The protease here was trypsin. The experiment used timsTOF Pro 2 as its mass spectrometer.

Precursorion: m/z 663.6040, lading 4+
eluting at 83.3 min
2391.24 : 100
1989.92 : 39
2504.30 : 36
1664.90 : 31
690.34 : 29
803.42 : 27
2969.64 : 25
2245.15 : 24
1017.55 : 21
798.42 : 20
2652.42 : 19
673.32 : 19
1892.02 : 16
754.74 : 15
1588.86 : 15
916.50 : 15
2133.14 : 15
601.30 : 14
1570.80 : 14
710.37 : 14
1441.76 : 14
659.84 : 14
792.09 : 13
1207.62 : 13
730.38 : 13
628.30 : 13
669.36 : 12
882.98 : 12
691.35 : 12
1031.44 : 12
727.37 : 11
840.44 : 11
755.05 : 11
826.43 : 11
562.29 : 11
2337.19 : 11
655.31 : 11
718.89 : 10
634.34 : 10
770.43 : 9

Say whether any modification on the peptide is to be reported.
Yes, list oxidation to kynurenine on W13.

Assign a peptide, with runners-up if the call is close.
FLEQQNKVLDTKW[Trp->Kynurenin]TLLQEQGTK [90%]

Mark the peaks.
y(20) = 2391.24, y(21) = 2504.30, y(14) = 1664.90, y(6) = 690.34, y(7) = 803.42, y(19)-NH3 = 2245.15, y(9) = 1017.55, y(6)-NH3 = 673.32, y(16) = 1892.02, y(19)+++ = 754.74, y(8) = 916.50, y(12)-NH3++ = 710.37, y(11)-NH3++ = 659.84, y(10) = 1207.62, b(5)-H2O = 628.30, y(17)+++ = 669.36, y(12)++ = 718.89

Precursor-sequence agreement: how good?
Compared with the calculated m/z (663.6064), the error amounts to -3.7 ppm.